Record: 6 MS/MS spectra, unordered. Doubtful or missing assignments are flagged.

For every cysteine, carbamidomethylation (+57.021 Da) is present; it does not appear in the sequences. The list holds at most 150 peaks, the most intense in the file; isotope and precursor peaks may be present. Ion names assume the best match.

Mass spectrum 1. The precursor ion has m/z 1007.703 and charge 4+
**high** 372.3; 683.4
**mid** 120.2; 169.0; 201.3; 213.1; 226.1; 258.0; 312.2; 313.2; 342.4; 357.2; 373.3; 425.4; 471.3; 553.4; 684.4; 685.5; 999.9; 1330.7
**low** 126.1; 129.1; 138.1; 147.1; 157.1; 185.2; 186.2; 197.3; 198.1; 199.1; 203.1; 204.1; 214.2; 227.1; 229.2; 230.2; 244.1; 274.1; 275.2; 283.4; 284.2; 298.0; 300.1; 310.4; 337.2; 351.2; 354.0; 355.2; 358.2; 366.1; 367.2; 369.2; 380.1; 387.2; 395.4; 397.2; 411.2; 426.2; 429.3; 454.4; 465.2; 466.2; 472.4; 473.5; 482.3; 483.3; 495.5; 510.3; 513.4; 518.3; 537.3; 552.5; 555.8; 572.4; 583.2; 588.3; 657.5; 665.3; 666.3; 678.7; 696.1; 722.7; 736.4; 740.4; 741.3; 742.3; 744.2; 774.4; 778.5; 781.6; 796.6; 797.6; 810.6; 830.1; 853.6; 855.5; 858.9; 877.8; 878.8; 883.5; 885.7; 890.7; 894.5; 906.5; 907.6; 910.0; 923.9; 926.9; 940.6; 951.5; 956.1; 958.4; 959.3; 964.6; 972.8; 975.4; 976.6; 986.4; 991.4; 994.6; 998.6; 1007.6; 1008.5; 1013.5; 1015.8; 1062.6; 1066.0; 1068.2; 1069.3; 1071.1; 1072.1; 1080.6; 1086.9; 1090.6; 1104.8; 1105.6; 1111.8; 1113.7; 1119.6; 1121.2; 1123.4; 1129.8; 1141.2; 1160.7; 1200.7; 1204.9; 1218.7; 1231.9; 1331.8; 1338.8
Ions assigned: -
Rank 1: unidentified

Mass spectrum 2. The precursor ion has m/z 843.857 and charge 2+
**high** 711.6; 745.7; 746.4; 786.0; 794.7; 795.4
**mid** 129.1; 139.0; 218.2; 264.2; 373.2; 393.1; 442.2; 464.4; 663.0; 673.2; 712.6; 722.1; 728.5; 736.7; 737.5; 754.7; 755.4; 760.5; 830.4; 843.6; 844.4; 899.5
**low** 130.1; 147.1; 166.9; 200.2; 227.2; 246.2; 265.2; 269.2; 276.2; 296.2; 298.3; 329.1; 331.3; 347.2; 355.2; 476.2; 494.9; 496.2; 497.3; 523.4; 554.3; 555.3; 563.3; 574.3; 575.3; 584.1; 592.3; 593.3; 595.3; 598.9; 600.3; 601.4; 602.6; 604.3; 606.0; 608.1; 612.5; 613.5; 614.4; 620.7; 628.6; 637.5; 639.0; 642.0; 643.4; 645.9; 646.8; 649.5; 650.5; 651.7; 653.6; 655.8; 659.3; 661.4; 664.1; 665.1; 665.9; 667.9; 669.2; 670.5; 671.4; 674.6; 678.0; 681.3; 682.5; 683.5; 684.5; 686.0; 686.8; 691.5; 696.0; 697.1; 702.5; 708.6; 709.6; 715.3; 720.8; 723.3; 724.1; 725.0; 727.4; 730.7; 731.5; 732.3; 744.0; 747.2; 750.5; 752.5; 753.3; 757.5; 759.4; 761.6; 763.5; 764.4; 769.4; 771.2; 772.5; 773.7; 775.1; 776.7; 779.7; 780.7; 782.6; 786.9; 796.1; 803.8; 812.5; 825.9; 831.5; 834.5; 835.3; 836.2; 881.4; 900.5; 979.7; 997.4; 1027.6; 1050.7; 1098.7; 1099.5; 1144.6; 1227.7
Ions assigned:
y1-H2O 129.1
y1 147.1
b2-H3PO4 166.9
y2 218.2
b3-H3PO4 264.2
y3 347.2
b4-H3PO4 393.1
b5-H3PO4 464.4
y4 476.2
b6-H3PO4 592.3
y5 604.3
b6-NH3 673.2
y13-H3PO4 2+ or y12 2+ 711.6
b13-H3PO4 2+ 722.1
b7-H3PO4 759.4
y13 2+ 760.5
precursor-H3PO4 2+ 794.7
y7 830.4
y7 13C 831.5
y8-H3PO4 899.5
y8-H3PO4 13C 900.5
y8 997.4
y9-H3PO4 1027.6
y10-H3PO4 1098.7
y10-H3PO4 13C 1099.5
y11-H3PO4 1227.7
Rank 1: S[Phospho]PPEAKS[Phospho]PEKEEAK
Confidence: 0.99
Also possible: none
Mods: phosphorylation on S1 and phosphorylation on S7
Chemical formula: C65H109N17O31P2
Explained intensity: 30%
Protein's organism: Homo sapiens

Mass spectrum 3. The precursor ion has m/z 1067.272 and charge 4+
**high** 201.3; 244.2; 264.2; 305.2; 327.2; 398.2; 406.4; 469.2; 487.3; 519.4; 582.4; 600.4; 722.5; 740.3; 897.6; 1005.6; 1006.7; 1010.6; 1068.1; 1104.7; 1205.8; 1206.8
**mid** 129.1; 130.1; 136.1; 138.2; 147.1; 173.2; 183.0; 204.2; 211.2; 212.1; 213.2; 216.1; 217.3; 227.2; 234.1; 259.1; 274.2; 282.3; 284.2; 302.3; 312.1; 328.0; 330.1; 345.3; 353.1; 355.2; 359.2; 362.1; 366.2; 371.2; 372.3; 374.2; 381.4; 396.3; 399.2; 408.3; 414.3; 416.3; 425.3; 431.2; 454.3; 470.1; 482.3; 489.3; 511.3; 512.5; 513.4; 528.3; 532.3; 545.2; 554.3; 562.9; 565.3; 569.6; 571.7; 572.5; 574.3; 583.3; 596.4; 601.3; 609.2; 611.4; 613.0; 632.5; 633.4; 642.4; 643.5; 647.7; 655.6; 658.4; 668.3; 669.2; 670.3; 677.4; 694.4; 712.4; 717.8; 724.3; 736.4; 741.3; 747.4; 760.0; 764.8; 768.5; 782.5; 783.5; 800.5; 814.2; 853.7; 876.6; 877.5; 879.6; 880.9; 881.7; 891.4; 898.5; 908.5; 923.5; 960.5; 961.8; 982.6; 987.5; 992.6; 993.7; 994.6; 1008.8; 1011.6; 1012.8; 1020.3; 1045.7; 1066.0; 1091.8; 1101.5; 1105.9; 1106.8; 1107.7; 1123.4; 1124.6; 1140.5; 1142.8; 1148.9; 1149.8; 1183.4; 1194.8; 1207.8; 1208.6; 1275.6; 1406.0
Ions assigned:
y1-H2O 129.1
y1 147.1
b2-NH3 227.2
y2 234.1
b2 244.2
y3 305.2
b3-H2O 327.2
b3 345.3
b4-H2O 398.2
y4 406.4
b4 416.3
b5 487.3
y5 519.4
b6 600.4
y6 632.5
y7 747.4
a8 782.5
y8 876.6
b9 881.7
y9 1005.6
y9 13C 1006.7
y20 2+ or b22 2+ 1091.8
y10 1104.7
y10 13C 1105.9
y11 1205.8
Rank 1: DQTAALPLAAEETANLPPSPPPS[Phospho]PASEQTVTVEEDLLTASK
Confidence: 0.35
Also possible: DQTAALPLAAEETANLPPS[Phospho]PPPSPASEQTVTVEEDLLTASK, 0.30; DQTAALPLAAEETANLPPSPPPSPASEQT[Phospho]VTVEEDLLTASK, 0.15; DQTAALPLAAEETANLPPSPPPSPAS[Phospho]EQTVTVEEDLLTASK, 0.10
Too few site-determining ions to place the modification firmly.
Protein's organism: Homo sapiens

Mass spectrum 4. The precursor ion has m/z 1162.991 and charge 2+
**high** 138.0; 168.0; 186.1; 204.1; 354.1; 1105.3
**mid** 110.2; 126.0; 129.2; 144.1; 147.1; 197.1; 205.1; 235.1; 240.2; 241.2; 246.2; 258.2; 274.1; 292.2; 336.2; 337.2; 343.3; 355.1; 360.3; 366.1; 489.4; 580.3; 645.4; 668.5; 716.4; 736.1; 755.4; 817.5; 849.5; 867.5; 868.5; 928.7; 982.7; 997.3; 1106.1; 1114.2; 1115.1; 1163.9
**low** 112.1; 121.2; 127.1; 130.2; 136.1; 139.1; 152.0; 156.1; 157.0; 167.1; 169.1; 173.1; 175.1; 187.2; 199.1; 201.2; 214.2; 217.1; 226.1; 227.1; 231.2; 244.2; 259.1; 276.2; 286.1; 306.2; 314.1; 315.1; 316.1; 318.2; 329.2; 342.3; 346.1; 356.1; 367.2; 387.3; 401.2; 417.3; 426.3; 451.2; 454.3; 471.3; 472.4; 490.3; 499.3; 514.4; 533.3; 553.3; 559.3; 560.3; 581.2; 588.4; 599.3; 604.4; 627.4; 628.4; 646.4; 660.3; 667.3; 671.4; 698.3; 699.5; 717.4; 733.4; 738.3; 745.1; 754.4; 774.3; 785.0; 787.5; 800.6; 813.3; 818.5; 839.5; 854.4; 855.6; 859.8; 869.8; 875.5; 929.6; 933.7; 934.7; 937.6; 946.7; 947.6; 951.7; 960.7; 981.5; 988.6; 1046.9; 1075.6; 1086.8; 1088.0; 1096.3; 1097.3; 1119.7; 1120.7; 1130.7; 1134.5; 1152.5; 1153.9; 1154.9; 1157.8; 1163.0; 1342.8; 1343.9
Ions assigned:
imm H 110.2
y1-H2O 129.2
y1 147.1
b2-H2O 199.1
b2 217.1
y2 246.2
b3-H2O 336.2
y3-H2O 342.3
y3-NH3 343.3
b3 354.1
b3 13C 355.1
y3 360.3
b4 451.2
y4-H2O 471.3
y4 489.4
y4 13C 490.3
b5 580.3
b5 13C 581.2
y5 588.4
y6-H2O 627.4
y6 645.4
b6 667.3
y7 716.4
y7 13C 717.4
b7 754.4
y8 817.5
y8 13C 818.5
a8 839.5
b8 867.5
y10 1075.6
precursor-H3PO4 2+ 1114.2
y20 2+ 1119.7
b11-H3PO4 1152.5
Rank 1: SEHPESSLS[Phospho]SEEETAGVENVK
Confidence: 0.70
Also possible: SEHPESSLSS[Phospho]EEETAGVENVK, 0.25
Too few site-determining ions to place the modification firmly.
Protein's organism: Homo sapiens

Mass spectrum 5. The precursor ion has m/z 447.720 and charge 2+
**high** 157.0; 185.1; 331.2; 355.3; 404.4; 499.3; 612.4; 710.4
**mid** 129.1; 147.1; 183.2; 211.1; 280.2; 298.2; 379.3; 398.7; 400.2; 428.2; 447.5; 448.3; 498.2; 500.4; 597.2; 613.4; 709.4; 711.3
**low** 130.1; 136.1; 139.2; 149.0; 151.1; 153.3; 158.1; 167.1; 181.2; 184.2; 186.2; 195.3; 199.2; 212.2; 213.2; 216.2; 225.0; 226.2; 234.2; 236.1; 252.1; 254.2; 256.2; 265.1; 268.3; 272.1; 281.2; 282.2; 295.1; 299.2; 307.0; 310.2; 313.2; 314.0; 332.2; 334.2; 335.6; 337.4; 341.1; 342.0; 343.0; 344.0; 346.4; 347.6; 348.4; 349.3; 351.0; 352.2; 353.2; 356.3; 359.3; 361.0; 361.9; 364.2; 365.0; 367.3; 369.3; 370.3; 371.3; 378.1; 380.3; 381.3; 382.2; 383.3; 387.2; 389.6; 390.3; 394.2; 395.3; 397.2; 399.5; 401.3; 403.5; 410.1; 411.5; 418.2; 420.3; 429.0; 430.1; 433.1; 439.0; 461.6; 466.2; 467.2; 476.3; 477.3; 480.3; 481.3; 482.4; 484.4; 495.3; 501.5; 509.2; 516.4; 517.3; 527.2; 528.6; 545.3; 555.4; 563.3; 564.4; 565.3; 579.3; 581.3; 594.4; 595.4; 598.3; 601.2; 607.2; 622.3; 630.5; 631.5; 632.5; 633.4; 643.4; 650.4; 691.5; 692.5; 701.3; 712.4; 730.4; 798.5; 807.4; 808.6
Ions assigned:
y1-H2O 129.1
y1 147.1
a2 157.0
b2-H2O 167.1
b2 185.1
y2-H2O 216.2
y2 234.2
b3-H2O 280.2
b3 298.2
y3-H2O 313.2
y3 331.2
y7-H3PO4 2+ 355.3
b4-H2O 379.3
b4 397.2
precursor-H3PO4 2+ 398.7
y4-H3PO4 400.2
y4-H3PO4 13C 401.3
y7 2+ 404.4
y4 498.2
y5-H3PO4 499.3
y5-H3PO4 13C 500.4
b6-H3PO4 563.3
y5 597.2
y5 13C 598.3
y6-H3PO4 612.4
y6-H3PO4 13C 613.4
b6-H2O 643.4
y7-H3PO4 709.4
y6 710.4
y6 13C 711.3
y7 807.4
y7 13C 808.6
Rank 1: SPLVS[Phospho]PSK
Confidence: 0.99
Also possible: none
Mods: phosphorylation on S5
Chemical formula: C36H64N9O15P
Explained intensity: 69%
Protein's organism: Homo sapiens

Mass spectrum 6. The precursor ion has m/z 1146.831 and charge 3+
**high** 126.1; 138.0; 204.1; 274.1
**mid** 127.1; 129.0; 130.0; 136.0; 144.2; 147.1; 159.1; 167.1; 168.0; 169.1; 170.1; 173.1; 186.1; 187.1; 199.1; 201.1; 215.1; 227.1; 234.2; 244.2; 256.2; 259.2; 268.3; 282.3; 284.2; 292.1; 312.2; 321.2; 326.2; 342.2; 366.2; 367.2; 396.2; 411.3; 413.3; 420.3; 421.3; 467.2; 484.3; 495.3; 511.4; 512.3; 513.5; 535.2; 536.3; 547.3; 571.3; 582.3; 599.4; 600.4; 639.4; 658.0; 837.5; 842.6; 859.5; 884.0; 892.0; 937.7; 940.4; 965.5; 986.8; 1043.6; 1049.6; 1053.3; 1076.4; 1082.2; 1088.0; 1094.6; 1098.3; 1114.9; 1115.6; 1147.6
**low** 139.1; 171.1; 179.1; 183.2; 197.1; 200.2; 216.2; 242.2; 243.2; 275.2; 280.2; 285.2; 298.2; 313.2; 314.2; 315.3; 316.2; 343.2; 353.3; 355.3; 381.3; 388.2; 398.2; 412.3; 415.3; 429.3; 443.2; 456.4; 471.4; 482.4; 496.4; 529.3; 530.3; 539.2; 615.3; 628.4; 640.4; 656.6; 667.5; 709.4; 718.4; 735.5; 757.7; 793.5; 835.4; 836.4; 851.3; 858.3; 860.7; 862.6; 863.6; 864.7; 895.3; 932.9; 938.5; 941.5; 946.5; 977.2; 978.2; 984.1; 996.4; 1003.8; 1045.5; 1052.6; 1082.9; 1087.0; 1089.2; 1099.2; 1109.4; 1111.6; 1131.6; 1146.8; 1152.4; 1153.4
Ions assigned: -
Rank 1: unknown

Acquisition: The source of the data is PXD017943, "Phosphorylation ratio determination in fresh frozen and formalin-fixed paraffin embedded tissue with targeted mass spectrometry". The sample comes from Homo sapiens. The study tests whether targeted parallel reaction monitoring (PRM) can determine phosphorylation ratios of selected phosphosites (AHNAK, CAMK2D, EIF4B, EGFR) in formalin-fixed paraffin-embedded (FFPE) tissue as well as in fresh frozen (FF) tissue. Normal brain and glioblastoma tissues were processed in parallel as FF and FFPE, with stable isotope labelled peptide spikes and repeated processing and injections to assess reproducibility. The experiment used Orbitrap Fusion Lumos as its mass spectrometer. Fragment tolerance: 0.5 m/z.